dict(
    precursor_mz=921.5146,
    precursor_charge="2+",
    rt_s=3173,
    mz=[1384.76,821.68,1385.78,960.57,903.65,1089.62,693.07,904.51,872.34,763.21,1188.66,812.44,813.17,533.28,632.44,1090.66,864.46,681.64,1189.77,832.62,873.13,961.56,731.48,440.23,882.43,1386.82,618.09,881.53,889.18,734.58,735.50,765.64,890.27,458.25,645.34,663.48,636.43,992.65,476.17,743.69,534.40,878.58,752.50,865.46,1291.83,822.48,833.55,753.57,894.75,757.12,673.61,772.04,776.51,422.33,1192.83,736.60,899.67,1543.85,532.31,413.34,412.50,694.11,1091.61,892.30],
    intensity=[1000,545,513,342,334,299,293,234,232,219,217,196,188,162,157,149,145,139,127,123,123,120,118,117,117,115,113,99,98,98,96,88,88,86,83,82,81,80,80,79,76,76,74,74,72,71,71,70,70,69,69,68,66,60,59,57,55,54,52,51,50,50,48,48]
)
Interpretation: TVVGTPVVEGATVVGTVEK
Reliability: confident
PTMs: none | Mass error: +0.0 ppm | Cleavages seen: 13 of 18
Peaks accounted for: b5-H2O at 440.23, b5 at 458.25, y4 at 476.17, y5 at 533.28, y5 13C at 534.40, y6 at 632.44, b7-H2O at 636.43, y14++ at 693.07, y7 at 731.48, y15++ at 743.69, y16++ at 772.04, y17-H2O++ at 812.44, y17++ at 821.68, y8 at 832.62, y8 13C at 833.55, b9-H2O at 864.46, b9-H2O 13C at 865.46, b9 at 882.43, y9 at 903.65, y9 13C at 904.51, y10 at 960.57, y10 13C at 961.56, b11-H2O at 992.65, y11 at 1089.62, y11 13C at 1090.66, y12 at 1188.66, y12 13C at 1189.77, b13-H2O at 1192.83, b14-H2O at 1291.83, y14 at 1384.76, y14 13C at 1385.78

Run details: The protein sample was treated with trypsin for digestion. Instrument: LTQ Orbitrap Velos; fragmentation: CID. Fragment m/z values are accurate only to about 0.5.